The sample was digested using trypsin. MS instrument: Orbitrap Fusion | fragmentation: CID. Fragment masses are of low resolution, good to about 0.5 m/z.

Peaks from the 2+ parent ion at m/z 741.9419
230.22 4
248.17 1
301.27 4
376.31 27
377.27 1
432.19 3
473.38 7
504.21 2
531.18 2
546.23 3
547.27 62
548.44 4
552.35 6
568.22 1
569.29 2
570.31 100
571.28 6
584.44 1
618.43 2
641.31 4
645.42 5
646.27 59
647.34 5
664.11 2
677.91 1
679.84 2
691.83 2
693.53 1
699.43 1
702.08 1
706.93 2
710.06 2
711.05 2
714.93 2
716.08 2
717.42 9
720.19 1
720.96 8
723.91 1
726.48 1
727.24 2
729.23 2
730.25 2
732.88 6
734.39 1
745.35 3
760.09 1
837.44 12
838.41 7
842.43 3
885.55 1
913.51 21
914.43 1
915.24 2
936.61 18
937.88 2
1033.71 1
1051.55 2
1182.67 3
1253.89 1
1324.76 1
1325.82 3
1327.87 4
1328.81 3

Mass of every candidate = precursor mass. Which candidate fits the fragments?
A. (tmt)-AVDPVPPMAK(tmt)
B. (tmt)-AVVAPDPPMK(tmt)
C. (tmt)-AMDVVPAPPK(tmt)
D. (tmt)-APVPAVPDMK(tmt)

(tmt)-AMDVVPAPPK(tmt), listed as C. In terms of matched b and y ions, the counts are 4 for A, 5 for B, 15 for C and 3 for D.

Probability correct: 99%
Fragment ions: 570.31 y3 | 547.27 b3 | 646.27 b4 | 376.31 y1 | 913.51 b7 | 936.61 y7 | 837.44 y6 | 717.42 a5 | 838.41 y6+i | 473.38 y2 | 571.28 y3+i | 552.35 y3-18 | 732.88 precursor-18^2 | 647.34 b4+i | 301.27 b1 | 641.31 y4 | 548.44 b3+i | 842.43 b6 | 432.19 b2 | 745.35 b5 | 1182.67 y9 | 1051.55 y8 | 377.27 y1+i | 914.43 b7+i